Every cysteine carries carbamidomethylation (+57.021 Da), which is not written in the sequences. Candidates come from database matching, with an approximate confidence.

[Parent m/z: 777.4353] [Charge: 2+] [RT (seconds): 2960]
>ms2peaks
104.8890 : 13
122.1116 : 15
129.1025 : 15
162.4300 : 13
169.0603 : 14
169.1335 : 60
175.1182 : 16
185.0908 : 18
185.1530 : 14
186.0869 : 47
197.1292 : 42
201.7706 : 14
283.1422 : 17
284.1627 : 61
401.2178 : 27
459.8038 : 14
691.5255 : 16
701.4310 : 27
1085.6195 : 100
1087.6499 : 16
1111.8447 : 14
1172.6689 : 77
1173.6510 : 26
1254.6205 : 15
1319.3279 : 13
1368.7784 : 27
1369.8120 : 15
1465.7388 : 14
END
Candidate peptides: {"GQPVSPSTVTALVAAR": "90%"}
Chemical formula: C67H116N20O22 | Calculated mass: 1552.8573 Da | Mass error: -0.8 ppm | Explained intensity: 58% | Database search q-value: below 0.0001 | Measured neutral mass: 1552.856 Da
Annotated peaks:
169.0603	b2-NH3
169.1335	PV-CO internal
175.1182	y1
185.0908	SP internal
186.0869	b2
197.1292	PV internal
283.1422	b3
701.4310	y7
1085.6195	y11
1172.6689	y12
1368.7784	y14

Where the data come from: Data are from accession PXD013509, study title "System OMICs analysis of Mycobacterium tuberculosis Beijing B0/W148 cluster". Biological source: Mycobacterium tuberculosis. Recorded for this sample: material: cells; medium: Middlebrook 7H9 with OADC; extract: whole-cell lysate, in-gel trypsin digest. Protein cleavage by trypsin. The instrument in this experiment was Q Exactive.